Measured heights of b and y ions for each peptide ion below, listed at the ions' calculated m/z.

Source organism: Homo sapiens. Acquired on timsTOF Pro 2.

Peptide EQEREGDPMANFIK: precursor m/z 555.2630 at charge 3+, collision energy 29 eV
• 260.1969 = 100.0% (y2)
• 365.1617 = 74.7% (b6^2)
• 407.2653 = 58.0% (y3)
• 410.7229 = 65.2% (y7^2)
• 521.3082 = 53.2% (y4)
• 592.3453 = 99.1% (y5)
• 639.3190 = 59.2% (y11^2)
• 672.2947 = 36.9% (b5)
• 703.8403 = 76.8% (y12^2)
• 723.3858 = 45.5% (y6)
• 844.3431 = 38.2% (b7)
• 1121.5295 = 34.8% (y10)

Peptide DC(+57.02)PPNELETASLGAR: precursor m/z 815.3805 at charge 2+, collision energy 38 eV
• 303.1775 = 100.0% (y3)
• 373.1176 = 71.3% (b3)
• 503.2936 = 44.9% (y5)
• 675.3784 = 58.3% (y7)
• 804.4210 = 19.4% (y8)
• 826.3400 = 63.4% (b7)
• 917.5051 = 46.8% (y9)
• 1046.5476 = 33.3% (y10)
• 1354.6962 = 98.1% (y13)

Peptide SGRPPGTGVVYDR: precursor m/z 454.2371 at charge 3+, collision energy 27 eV
• 290.1459 = 26.0% (y2)
• 301.1619 = 26.8% (b3)
• 398.2146 = 29.4% (b4)
• 405.2169 = 8.6% (b9^2)
• 453.2092 = 100.0% (y3)
• 482.2484 = 24.7% (y9^2)
• 530.7747 = 39.7% (y10^2)
• 536.2827 = 24.1% (b11^2)
• 552.2776 = 84.0% (y4)
• 552.2889 = 18.8% (b6)
• 608.8253 = 30.3% (y11^2)
• 651.3461 = 42.5% (y5)
• 653.3365 = 12.3% (b7)
• 708.3675 = 27.4% (y6)
• 710.3580 = 72.6% (b8)
• 809.4152 = 20.9% (y7)
• 809.4265 = 31.1% (b9)
• 908.4948 = 20.7% (b10)